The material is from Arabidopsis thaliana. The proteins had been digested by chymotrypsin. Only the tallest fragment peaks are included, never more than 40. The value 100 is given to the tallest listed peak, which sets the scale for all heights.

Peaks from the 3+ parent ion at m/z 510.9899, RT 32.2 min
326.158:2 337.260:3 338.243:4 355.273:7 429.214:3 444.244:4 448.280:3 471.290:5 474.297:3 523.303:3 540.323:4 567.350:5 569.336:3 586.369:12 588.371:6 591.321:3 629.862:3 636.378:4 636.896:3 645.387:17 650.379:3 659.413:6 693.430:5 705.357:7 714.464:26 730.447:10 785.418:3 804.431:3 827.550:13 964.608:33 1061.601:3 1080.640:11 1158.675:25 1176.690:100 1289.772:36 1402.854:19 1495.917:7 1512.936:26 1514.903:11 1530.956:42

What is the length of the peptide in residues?
The peptide is 13 residues long.

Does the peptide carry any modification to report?
Nope.

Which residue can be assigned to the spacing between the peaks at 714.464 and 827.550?
gap=113.086; residue=leucine or isoleucine (L/I); residue mass=113.084

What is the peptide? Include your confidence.
KLIPDHIKRQLGL
P(correct): 0.99
Runners-up: n/a

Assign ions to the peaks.
ion	m/z
b3-H2O	337.26
b3-NH3	338.24
b3	355.27
y8-NH3 2+	474.30
y9 2+	540.32
b5	567.35
y5-NH3	569.34
y5	586.37
y11-H2O 2+	636.38
y11 2+	645.39
y6	714.46
y7	827.55
y8	964.61
y10-H2O	1158.68
y10	1176.69
y11	1289.77
y12	1402.85
parent	1530.96

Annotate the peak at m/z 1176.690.
m/z 1176.690, ion y10, the last 10 residues (PDHIKRQLGL), charge 1+.

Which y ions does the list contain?
y5, y6, y7, y8, y9, y10, y11 and y12.